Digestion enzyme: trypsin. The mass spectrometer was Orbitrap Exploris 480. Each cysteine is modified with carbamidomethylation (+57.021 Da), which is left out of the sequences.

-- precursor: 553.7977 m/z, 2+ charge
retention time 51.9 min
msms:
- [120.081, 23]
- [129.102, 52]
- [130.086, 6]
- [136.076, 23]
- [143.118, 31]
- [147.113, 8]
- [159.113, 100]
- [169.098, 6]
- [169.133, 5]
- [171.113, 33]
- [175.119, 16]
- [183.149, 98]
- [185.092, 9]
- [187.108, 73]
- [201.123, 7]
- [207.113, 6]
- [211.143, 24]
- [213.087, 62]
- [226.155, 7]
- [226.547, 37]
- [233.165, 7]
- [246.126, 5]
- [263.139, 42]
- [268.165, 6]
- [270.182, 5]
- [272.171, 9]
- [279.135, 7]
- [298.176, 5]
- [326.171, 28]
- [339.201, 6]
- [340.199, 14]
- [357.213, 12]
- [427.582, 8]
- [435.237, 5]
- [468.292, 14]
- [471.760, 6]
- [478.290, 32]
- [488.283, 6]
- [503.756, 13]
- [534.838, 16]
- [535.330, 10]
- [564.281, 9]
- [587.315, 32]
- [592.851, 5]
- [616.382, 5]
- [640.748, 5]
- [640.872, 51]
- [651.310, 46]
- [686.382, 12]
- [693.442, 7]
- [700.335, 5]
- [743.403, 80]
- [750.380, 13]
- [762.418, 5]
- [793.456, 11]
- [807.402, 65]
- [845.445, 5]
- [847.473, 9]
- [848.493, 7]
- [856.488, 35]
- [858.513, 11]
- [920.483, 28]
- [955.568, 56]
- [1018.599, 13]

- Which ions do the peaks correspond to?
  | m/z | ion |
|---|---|
| 175.119 | y1 |
| 435.237 | y3 |
| 564.281 | y4 |
| 651.310 | y5 |
| 750.380 | y6 |
| 807.402 | y7 |
| 920.483 | y8 |
| 187.108 | b2 |
| 357.213 | b4 |
| 587.315 | y5-CH4SO |
| 686.382 | y6-CH4SO |
| 743.403 | y7-CH4SO |
| 856.488 | y8-CH4SO |
| 169.098 | b2-H2O |
| 339.201 | b4-H2O |
| 159.113 | a2 |
| 270.182 | int VIG |

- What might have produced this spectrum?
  {"SVIGVSELM[+15.9949]R": "99%"}

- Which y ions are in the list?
  y1, y3, y4, y5, y6, y7 and y8.

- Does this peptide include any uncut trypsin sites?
  No, none.

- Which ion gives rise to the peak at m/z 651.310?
  The ion at m/z 651.310 is y5, corresponding to the last 5 residues (SELMR), charge 1+.

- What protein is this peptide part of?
  Amino acid ABC transporter permease (CBS1_03550, A0ABX5QR01), residues 163 to 172.